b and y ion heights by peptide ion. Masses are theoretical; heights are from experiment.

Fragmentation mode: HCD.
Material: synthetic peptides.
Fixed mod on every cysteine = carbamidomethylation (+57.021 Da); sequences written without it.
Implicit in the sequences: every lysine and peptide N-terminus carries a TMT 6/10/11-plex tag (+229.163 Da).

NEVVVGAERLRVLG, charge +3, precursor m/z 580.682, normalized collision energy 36
189.123	11 <y2>,
344.213	11 <b1>,
357.243	33 <y6(2+)>,
444.293	7 <y4>,
473.256	57 <b2>,
485.793	6 <y9(2+)>,
535.327	7 <y10(2+)>,
557.377	15 <y5>,
572.324	100 <b3>,
584.862	8 <y11(2+)>,
592.335	12 <b9(2+)>,
634.396	26 <y12(2+)>,
648.877	4 <b10(2+)>,
671.393	87 <b4>,
698.917	12 <y13(2+)>,
713.478	3 <y6>,
770.461	13 <b5>,
827.482	8 <b6>,
970.579	4 <y9>,
1027.562	3 <b8>

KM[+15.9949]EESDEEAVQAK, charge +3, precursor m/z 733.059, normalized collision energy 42
294.218	11 <b1(2+)>,
367.735	2 <b2(2+)>,
376.276	83 <y1>,
432.257	3 <b3(2+)>,
447.313	100 <y2>,
496.778	3 <b4(2+)>,
540.294	2 <b5(2+)>,
575.371	88 <y3>,
587.428	14 <b1>,
597.807	27 <b6(2+)>,
662.329	16 <b7(2+)>,
674.440	44 <y4>,
726.850	30 <b8(2+)>,
745.477	30 <y5>,
762.369	14 <b9(2+)>,
874.520	11 <y6>,
1003.562	12 <y7>,
1118.589	5 <y8>,
1194.608	2 <b6>,
1205.621	6 <y9>,
1334.664	3 <y10>,
1452.693	2 <b8>

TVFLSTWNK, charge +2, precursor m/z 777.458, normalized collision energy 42
331.218	100 <b1>,
376.276	42 <y1>,
430.286	88 <b2>,
490.319	44 <y2>,
577.355	86 <b3>,
676.398	28 <y3>,
690.439	39 <b4>,
864.478	28 <y5>,
878.518	12 <b6>,
977.562	14 <y6>,
1064.598	3 <b7>,
1124.630	10 <y7>,
1178.641	3 <b8>,
1223.699	3 <y8>

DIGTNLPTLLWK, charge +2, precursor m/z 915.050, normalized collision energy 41
345.197	100 <b1>,
376.276	51 <y1>,
458.281	25 <b2>,
515.303	22 <b3>,
562.355	51 <y2>,
616.350	22 <b4>,
675.439	20 <y3>,
730.393	79 <b5>,
788.523	8 <y4>,
843.477	34 <b6>,
889.571	3 <y5>,
940.530	2 <b7>,
986.624	20 <y6>,
1041.578	7 <b8>,
1099.708	2 <y7>,
1154.662	3 <b9>,
1267.746	2 <b10>

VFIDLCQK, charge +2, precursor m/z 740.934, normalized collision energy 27
329.239	100 <b1>,
376.276	28 <y1>,
476.307	40 <b2>,
504.334	18 <y2>,
576.818	2 <y7(2+)>,
589.391	34 <b3>,
664.365	26 <y3>,
704.418	95 <b4>,
777.449	85 <y4>,
817.502	16 <b5>,
892.476	34 <y5>,
977.533	6 <b6>,
1005.560	19 <y6>,
1105.591	7 <b7>,
1152.628	45 <y7>

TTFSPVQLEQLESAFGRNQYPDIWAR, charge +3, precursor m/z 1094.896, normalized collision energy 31
175.119	33 <y1>,
331.218	17 <b1>,
545.319	100 <y4>,
579.334	17 <b3>,
666.366	33 <b4>,
840.916	17 <y14(2+)>,
1369.685	33 <b22(2+)>

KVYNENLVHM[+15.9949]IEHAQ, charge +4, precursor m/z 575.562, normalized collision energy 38
147.076	19 <y1>,
218.114	10 <y2>,
294.218	3 <b1(2+)>,
343.752	7 <b2(2+)>,
355.172	8 <y3>,
425.284	6 <b3(2+)>,
441.200	2 <y7(2+)>,
482.305	13 <b4(2+)>,
484.215	2 <y4>,
519.305	19 <b9(3+)>,
546.826	36 <b5(2+)>,
568.317	14 <b10(3+)>,
587.428	2 <b1>,
597.299	3 <y5>,
603.848	100 <b6(2+)>,
606.011	4 <b11(3+)>,
649.025	5 <b12(3+)>,
660.390	51 <b7(2+)>,
709.924	31 <b8(2+)>,
744.334	2 <y6>,
778.453	7 <b9(2+)>,
851.971	1 <b10(2+)>,
881.393	2 <y7>,
1206.688	2 <b6>

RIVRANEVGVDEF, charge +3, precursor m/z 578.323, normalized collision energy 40
166.086	58 <y1>,
377.766	3 <b4(2+)>,
386.271	5 <b1>,
413.285	2 <b5(2+)>,
470.306	6 <b6(2+)>,
534.827	33 <b7(2+)>,
584.362	9 <b8(2+)>,
612.872	71 <b9(2+)>,
662.407	17 <b10(2+)>,
719.920	100 <b11(2+)>,
784.441	6 <b12(2+)>

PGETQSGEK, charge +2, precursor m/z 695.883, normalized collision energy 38
376.276	100 <y1>,
384.244	25 <b2>,
505.318	16 <y2>,
513.287	79 <b3>,
562.340	34 <y3>,
614.335	34 <b4>,
649.372	55 <y4>,
742.393	30 <b5>,
777.430	18 <y5>,
829.425	23 <b6>,
878.478	65 <y6>,
1007.521	16 <y7>,
1015.489	33 <b8>,
1064.542	19 <y8>

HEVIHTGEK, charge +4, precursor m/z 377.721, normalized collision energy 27
184.118	49 <b1(2+)>,
248.639	24 <b2(2+)>,
282.499	22 <b5(3+)>,
298.174	16 <b3(2+)>,
305.182	5 <y6(3+)>,
316.182	18 <b6(3+)>,
332.197	11 <y4(2+)>,
335.189	9 <b7(3+)>,
354.716	6 <b4(2+)>,
367.229	59 <b1>,
376.276	100 <y1>,
400.727	34 <y5(2+)>,
423.245	32 <b5(2+)>,
457.269	15 <y6(2+)>,
496.272	26 <b2>,
505.318	49 <y2>,
506.803	15 <y7(2+)>,
562.340	84 <y3>,
571.324	8 <y8(2+)>,
595.340	29 <b3>,
663.387	28 <y4>,
708.424	45 <b4>,
800.446	4 <y5>

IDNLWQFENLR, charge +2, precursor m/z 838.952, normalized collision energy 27
175.119	37 <y1>,
288.203	6 <y2>,
343.254	39 <b1>,
402.246	33 <y3>,
458.281	100 <b2>,
531.289	5 <y4>,
572.324	20 <b3>,
678.357	10 <y5>,
685.408	30 <b4>,
806.416	12 <y6>,
871.488	23 <b5>,
992.495	15 <y7>,
999.546	15 <b6>,
1105.579	5 <y8>,
1146.615	4 <b7>,
1219.622	25 <y9>,
1334.649	11 <y10>,
1389.700	4 <b9>,
1502.784	2 <b10>